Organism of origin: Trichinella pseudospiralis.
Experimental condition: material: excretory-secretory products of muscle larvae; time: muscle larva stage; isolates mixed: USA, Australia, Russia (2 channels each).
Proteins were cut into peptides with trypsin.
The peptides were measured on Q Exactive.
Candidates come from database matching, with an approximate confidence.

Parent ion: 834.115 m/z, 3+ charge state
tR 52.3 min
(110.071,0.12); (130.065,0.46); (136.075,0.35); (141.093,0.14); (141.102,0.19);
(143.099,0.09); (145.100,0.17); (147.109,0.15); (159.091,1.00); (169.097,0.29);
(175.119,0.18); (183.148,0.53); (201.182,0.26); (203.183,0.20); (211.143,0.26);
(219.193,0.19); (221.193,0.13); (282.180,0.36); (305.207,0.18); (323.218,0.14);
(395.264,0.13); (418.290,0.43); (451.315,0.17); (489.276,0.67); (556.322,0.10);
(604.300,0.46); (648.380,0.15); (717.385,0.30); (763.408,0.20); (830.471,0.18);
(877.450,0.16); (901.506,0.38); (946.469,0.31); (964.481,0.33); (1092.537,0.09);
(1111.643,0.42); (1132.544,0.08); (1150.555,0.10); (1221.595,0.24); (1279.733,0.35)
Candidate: [+304.2054]-LTEN[+0.9840]GGSWAPAPIALIN[+0.9840]SGGIR [secure]
Chemical formula: C104[13C]7H178N29[15N]O35
Calculated mass: 2499.3276 Da
Bond coverage: 14 of 21
Order not shown by the fragments: T2-E3, P10-A11, P12-I13, S18-I21
Marked peaks: 159.09 immonium W; 489.28 y5; 183.15 int(PI-CO); 604.30 y6; 418.29 b1; 1111.64 y11; 901.51 y9; 282.18 int(API); 1279.73 y13; 964.48 b7; 946.47 b7-H2O; 717.39 y7; 169.10 int(AP); 211.14 int(PI); 1221.60 b9; 763.41 b4; 141.10 int(AP-CO); 175.12 y1; 830.47 y8; 877.45 b6; 648.38 b3; 395.26 int(PIAL); 1150.56 b8; 556.32 y11++; 1132.54 b8-H2O